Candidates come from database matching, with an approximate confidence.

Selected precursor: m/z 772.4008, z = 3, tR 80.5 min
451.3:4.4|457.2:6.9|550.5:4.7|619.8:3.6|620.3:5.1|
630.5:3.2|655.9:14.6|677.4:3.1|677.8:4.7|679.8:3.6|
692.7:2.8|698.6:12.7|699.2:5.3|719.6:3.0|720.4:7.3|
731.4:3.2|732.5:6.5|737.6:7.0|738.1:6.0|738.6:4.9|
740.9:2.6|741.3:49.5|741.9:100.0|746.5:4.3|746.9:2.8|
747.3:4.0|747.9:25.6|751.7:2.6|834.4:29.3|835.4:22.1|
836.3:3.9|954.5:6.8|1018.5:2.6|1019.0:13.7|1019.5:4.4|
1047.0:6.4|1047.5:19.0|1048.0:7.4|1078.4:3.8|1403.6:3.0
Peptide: (tmtpro)-IHTSGLPEVDGAPGGTLEGFG
Estimated probability: 90%
Also possible: none found
PTMs: a TMTpro tag on the N-terminus
Elemental formula: C96[13C]7H160N24[15N]2O34
Matched intensity: 28%
Cleavages seen: 6 of 20
Source protein: DUF676 domain-containing protein (KY5_3666, A0A291QB45)
Location: 309-329
Protein's organism: Streptomyces formicae
Neutral mass: 2314.181 Da
Termini: one end was not made by the enzyme
Residues whose order the peaks leave open: I1-L6, P7-V9, G11-A12, P13-E18, F20-G21
Ion assignments:
  457.2 b6++
  619.8 b9++
  677.4 b10++
  732.5 b12-H2O++
  741.3 b12++
  834.4 y9
  1018.5 b18++
  1047.5 b19++

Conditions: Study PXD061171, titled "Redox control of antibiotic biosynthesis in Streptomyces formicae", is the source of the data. This sample is of Streptomyces formicae origin. Conditions of this sample: material: whole-cell biomass; medium: SFM agar; time: 5 days growth. Proteolysis was carried out with trypsin. Instrument: Orbitrap Eclipse (fragmentation by CID). Fragment m/z values are accurate only to about 0.5.